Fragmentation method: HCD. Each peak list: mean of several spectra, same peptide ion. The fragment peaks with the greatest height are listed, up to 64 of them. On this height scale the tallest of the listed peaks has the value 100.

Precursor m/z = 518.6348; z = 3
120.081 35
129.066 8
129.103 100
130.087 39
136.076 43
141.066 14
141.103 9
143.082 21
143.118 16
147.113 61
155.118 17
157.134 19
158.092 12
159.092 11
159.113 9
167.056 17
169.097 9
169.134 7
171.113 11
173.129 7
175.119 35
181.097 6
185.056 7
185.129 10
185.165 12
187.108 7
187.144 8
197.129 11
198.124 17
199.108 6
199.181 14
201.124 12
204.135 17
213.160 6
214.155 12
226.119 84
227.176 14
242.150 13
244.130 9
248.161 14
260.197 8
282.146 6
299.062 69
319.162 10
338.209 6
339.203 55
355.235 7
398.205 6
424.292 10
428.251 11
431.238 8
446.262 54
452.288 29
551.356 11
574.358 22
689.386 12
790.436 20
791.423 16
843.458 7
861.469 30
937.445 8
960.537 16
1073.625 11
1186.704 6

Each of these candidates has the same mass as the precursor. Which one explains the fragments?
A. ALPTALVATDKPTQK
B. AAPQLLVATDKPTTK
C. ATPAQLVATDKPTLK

B (AAPQLLVATDKPTTK).

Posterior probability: 99%
Marked peaks:
  147.113 y1 +K
  248.161 y2 +T
  446.262 y4 +PT
  574.358 y5 +K
  689.386 y6 +D
  790.436 y7 +T
  861.469 y8 +A
  431.238 y8 2+
  960.537 y9 +V
  1073.625 y10 +L
  1186.704 y11 +L
  143.082 b2 +AA
  129.103 y1-H2O
  130.087 y1-NH3
  428.251 y4-H2O
  843.458 y8-H2O
  339.203 int PQL
  355.235 int QLL
  452.288 int PQLL
  551.356 int PQLLV